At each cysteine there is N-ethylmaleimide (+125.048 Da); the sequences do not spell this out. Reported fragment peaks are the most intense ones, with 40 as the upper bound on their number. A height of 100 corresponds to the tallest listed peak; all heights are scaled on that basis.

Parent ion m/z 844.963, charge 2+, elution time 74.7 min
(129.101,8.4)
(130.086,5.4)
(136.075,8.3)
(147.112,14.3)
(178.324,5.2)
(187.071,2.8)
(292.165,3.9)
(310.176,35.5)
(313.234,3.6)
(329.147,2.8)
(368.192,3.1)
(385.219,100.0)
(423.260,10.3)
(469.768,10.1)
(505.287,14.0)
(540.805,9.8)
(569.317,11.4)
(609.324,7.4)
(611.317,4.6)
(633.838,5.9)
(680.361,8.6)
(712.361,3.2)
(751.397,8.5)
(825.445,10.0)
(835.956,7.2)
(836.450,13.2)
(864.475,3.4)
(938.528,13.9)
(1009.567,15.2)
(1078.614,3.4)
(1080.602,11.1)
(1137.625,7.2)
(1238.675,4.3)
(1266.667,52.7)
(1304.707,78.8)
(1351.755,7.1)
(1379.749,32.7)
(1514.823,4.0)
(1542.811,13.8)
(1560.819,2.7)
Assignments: 147.112 is y1; 310.176 is y2; 423.260 is y3; 609.324 is y5; 680.361 is y6; 751.397 is y7; 864.475 is y8; 1078.614 is y10; 1304.707 is y12; 385.219 is b3; 611.317 is b5; 712.361 is b6; 825.445 is b7; 938.528 is b8; 469.768 is b8++; 1009.567 is b9; 505.287 is b9++; 1080.602 is b10; 540.805 is b10++; 1137.625 is b11; 569.317 is b11++; 1266.667 is b12; 633.838 is b12++; 1379.749 is b13; 1542.811 is b14; 129.101 is y1-H2O; 130.086 is y1-NH3; 292.165 is y2-H2O; 368.192 is b3-NH3; 1238.675 is a12; 1351.755 is a13; 1514.823 is a14; 835.956 is precursor-H2O++; 836.450 is precursor-NH3++; 187.071 is int. GE; 329.147 is int. AAGE; 136.075 is imm. Y
Best hit: RLDPETLLAAGEIYK, high
Modifications: none; Theoretical neutral mass: 1687.9145 Da; Share of listed intensity explained: 98%; Cleavages seen: 11 of 14; Measured neutral mass: 1687.911 Da; Residues the ladder does not order: R1-D3, P4-E5

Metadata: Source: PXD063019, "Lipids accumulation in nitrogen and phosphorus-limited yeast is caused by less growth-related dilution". The study covers Yarrowia lipolytica and Rhodotorula toruloides. The sample: strain: IFO0880; material: cells; method: label-free data-dependent acquisition, Orbitrap Fusion Lumos. Proteins were digested with trypsin. Fragmentation was done with HCD.